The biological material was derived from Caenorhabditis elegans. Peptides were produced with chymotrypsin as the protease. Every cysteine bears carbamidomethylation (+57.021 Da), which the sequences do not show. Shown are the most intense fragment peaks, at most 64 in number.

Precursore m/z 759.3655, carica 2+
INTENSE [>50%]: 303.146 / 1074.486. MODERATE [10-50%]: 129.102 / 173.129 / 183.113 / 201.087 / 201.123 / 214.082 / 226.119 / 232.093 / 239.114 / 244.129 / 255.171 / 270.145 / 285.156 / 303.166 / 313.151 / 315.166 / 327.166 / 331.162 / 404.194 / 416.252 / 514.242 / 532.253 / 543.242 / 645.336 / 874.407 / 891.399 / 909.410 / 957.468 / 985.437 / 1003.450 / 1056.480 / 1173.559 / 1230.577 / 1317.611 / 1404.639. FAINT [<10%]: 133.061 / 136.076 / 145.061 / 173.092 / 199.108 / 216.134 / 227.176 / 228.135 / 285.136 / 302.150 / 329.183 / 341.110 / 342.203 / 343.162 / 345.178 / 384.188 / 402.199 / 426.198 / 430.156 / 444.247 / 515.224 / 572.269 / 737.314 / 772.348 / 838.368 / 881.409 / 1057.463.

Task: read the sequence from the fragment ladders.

Since the precursor at m/z 759.3655 has charge 2+, its neutral mass is 1516.716 Da.

y ions: C-terminus first, starting mass water plus a proton (19.018):
y2 303.146: +284.128 = a gap that may be F + H (this step gives no order)
y3 404.194: +101.048 = T
y4 532.253: +128.059 = Q
y5 645.336: +113.083 = L/I
y7 874.407: +229.071 = a gap that may be D + N (this step gives no order)
y8 1003.450: +129.043 = E
y9 1074.486: +71.036 = A
y10 1173.559: +99.073 = V
y11 1230.577: +57.018 = G
y12 1317.611: +87.034 = S
y13 1404.639: +87.028 = S
From the end of the y ladder to the whole peptide (MH+): 113.08 = L/I

We read the b series from the N-terminus, starting from a proton (1.007):
b2 201.123: +200.116 = a gap that may be L/I + S, or T + V (this step gives no order)
b4 345.178: +144.055 = a gap that may be G + S (this step gives no order)
b5 444.247: +99.069 = V

So far the sequence reads LSSGVAE(229.071 Da)LQT(284.128 Da), with masses in place of the unread parts. Mass does not tell L from I, so L stands for either.

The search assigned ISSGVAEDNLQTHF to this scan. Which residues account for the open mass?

DN weighs 229.070, for the gap of 229.071.
HF weighs 284.127, for the gap of 284.128.
Total: 1516.716 Da calculated, 1516.716 Da from the precursor.

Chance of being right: 99%
Matched peaks:
1074.486 → y9
303.146 → y2
404.194 → y3
1003.450 → y8
874.407 → y7
244.129 → int SGV
239.114 → int TH
173.129 → a2
201.123 → b2
331.162 → int SSGV
514.242 → y4-H2O
183.113 → b2-H2O
645.336 → y5
532.253 → y4
214.082 → int SSG-H2O
232.093 → int SSG
1404.639 → y13
985.437 → y8-H2O
270.145 → b3-H2O
1230.577 → y11
1056.480 → y9-H2O
416.252 → a5
1317.611 → y12
327.166 → b4-H2O
201.087 → int AE
226.119 → int SGV-H2O
315.166 → int SGVA
1173.559 → y10
515.224 → y4-NH3
345.178 → b4
1057.463 → y9-NH3
228.135 → int NL
285.136 → y2-H2O
343.162 → int DNL
173.092 → int AE-CO
444.247 → b5
145.061 → int SG
430.156 → int AEDN